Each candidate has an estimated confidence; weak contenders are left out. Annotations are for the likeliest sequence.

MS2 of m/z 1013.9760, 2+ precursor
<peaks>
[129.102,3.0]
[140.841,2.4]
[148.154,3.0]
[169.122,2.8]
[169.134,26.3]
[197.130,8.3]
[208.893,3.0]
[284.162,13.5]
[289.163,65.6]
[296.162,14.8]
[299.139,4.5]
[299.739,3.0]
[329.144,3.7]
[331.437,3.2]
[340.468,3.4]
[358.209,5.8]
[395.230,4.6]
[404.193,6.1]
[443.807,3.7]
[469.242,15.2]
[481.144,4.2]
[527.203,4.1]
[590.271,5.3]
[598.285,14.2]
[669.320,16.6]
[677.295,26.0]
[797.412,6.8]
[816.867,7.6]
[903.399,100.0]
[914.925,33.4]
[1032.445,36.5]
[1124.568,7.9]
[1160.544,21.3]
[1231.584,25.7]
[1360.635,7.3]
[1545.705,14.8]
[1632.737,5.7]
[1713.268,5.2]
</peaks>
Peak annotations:
169.134	internal VP-CO
197.130	internal VP
284.162	internal PVS
289.163	y3
296.162	b3
395.230	b4
404.193	y4
469.242	internal PVSGQ
590.271	y5
598.285	internal PVSGQE
677.295	y6
816.867	y15 2+
903.399	y8
914.925	y17 2+
1032.445	y9
1124.568	b11
1160.544	y10
1231.584	y11
1360.635	y12
1545.705	y14
1632.737	y15
Leading candidate: [Acetyl]-GVPVSGQEAKEPESWDGGR, 99%
Mods: acetylation on the N-terminus | Elemental formula: C86H131N25O32 | Calculated monoisotopic mass: 2025.9392 Da | Mass error: -0.9 ppm | Share of listed intensity explained: 85%

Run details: The sample is from Homo sapiens. Proteolysis was carried out with trypsin. Acquired with HCD fragmentation.